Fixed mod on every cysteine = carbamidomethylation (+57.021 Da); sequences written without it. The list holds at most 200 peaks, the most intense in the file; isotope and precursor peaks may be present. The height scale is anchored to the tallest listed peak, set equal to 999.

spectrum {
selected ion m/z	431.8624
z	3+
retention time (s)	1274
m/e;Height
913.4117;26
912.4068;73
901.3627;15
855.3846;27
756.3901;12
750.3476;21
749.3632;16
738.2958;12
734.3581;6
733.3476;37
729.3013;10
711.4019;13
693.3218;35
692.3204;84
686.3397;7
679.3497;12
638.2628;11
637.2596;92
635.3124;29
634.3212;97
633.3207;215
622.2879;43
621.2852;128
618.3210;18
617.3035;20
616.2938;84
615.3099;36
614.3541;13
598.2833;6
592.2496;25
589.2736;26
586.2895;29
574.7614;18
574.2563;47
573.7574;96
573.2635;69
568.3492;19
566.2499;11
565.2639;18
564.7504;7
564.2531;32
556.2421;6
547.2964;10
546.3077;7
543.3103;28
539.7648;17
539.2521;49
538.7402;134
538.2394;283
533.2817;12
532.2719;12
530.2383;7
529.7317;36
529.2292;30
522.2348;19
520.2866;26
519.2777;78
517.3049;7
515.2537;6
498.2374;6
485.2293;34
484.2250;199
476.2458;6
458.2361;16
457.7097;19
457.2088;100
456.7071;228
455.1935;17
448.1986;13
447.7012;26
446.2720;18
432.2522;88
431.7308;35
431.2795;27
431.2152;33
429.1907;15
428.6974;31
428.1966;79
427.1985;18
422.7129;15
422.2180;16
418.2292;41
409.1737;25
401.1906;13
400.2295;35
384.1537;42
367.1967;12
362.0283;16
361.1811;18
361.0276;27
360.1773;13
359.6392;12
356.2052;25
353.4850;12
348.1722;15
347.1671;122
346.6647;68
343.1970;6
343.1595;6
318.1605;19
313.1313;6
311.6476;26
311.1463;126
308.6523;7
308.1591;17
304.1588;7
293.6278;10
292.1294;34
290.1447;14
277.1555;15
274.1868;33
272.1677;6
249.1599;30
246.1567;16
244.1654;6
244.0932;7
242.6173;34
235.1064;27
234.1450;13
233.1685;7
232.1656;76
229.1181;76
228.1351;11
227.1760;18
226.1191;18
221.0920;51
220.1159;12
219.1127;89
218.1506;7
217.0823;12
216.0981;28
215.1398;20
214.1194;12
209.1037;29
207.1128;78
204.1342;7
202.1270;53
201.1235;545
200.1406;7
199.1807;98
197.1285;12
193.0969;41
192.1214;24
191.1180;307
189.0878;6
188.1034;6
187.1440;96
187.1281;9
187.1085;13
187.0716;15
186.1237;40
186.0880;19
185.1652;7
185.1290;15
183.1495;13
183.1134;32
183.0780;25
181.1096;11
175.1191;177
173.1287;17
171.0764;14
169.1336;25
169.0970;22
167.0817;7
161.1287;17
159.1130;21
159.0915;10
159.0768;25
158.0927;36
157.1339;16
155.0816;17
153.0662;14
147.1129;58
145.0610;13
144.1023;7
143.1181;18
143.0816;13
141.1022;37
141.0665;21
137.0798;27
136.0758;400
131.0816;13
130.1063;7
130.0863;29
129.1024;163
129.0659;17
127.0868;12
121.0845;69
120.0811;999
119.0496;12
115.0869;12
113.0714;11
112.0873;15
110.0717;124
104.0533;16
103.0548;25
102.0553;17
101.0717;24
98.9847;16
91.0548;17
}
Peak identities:
m/z 110.0717: Imm-H
m/z 112.0873: Imm-R-NH3
m/z 120.0811: Imm-F
m/z 121.0845: Imm-F isotope
m/z 136.0758: Imm-Y
m/z 137.0798: Imm-Y isotope
m/z 158.0927: y1-NH3
m/z 175.1191: y1
m/z 181.1096: internal AH-CO
m/z 191.1180: a2
m/z 192.1214: a2 isotope
m/z 193.0969: internal YG-CO
m/z 207.1128: internal AY-CO
m/z 209.1037: internal AH
m/z 219.1127: b2
m/z 220.1159: b2 isotope
m/z 221.0920: internal YG
m/z 235.1064: internal AY
m/z 242.6173: y4++
m/z 290.1447: y2
m/z 292.1294: internal AYG
m/z 311.1463: y5++
m/z 311.6476: y5++ isotope
m/z 346.6647: y6++
m/z 347.1671: y3
m/z 348.1722: y3 isotope
m/z 384.1537: internal YGY
m/z 428.1966: y7++
m/z 428.6974: y7++ isotope
m/z 429.1907: internal GYAH
m/z 447.7012: y8-H2O++
m/z 448.1986: y8-H2O++ isotope
m/z 455.1935: internal AYGY
m/z 456.7071: y8++
m/z 457.2088: y8++ isotope
m/z 457.7097: y8++ 2nd isotope
m/z 484.2250: y4
m/z 485.2293: y4 isotope
m/z 529.2292: y9-H2O++
m/z 529.7317: y9-H2O++ isotope
m/z 530.2383: y9-H2O++ 2nd isotope
m/z 538.2394: y9++
m/z 538.7402: y9++ isotope
m/z 573.7574: y10++
m/z 574.2563: y10++ isotope
m/z 574.7614: y10++ 2nd isotope
m/z 621.2852: y5
m/z 622.2879: y5 isotope
m/z 692.3204: y6
m/z 693.3218: y6 isotope
m/z 855.3846: y7
m/z 912.4068: y8
m/z 913.4117: y8 isotope
Match: FAYGYAHHGDR
Confidence: 99%
Molecular formula: C59H76N18O16
Precursor mass error: -2.5 ppm
Share of listed intensity explained: 54%
Backbone bonds with an ion: 10 of 10
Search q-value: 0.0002
Observed mass: 1292.565 Da
Residues the ladder does not order: none

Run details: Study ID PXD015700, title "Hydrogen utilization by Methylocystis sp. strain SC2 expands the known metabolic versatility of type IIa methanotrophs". The sample was taken from Methylocystis hydrogenophila. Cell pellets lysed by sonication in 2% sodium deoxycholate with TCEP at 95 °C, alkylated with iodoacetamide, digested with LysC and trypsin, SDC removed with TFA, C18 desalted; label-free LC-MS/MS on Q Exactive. Recorded for this sample: strain: SC2; material: cells. The digesting enzyme was trypsin. The instrument was Q Exactive.